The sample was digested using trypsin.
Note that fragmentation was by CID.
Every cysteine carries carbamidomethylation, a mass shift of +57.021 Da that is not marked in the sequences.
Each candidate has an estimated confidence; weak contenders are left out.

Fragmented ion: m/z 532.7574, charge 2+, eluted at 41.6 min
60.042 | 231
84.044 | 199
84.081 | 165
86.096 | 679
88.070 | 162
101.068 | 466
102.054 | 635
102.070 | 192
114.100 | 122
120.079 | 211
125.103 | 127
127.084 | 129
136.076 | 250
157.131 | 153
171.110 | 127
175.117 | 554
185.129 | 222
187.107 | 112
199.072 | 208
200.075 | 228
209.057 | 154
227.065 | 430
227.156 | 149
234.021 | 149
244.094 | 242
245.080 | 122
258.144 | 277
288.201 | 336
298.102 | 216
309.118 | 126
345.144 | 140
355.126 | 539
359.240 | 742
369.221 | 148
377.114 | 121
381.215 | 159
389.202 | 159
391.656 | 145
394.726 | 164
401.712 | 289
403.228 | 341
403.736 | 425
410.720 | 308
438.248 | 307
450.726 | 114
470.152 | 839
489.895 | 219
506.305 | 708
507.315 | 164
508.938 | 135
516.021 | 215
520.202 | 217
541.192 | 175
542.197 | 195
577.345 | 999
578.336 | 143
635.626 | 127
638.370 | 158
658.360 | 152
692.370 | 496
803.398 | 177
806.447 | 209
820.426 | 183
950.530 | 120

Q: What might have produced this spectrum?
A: EDQDAFALR
Confidence: very strong
Could also be: none

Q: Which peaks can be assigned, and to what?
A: 84.044 [Imm-E-H2O], 86.096 [Imm-L/I], 102.054 [a1], 120.079 [Imm-F], 175.117 [y1], 185.129 [int AL], 227.065 [b2-H2O], 244.094 [int DQ], 245.080 [b2], 288.201 [y2], 345.144 [a3], 355.126 [b3-H2O], 359.240 [y3], 401.712 [y7-H2O(2+)], 410.720 [y7(2+)], 470.152 [b4-H2O], 506.305 [y4], 541.192 [b5-H2O], 577.345 [y5], 692.370 [y6], 803.398 [y7-NH3], 820.426 [y7]

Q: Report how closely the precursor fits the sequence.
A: The m/z calculates to 532.7540, so the error is +6.4 ppm.

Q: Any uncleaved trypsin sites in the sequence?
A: Count: 0.

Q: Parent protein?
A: acetyl-CoA C-acyltransferase (aca1, I3RB67), residues 164 to 172; it is shared, with other genes numbering 1.

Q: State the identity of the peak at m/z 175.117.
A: At m/z 175.117: y1, corresponding to the last residue (R), charge 1+.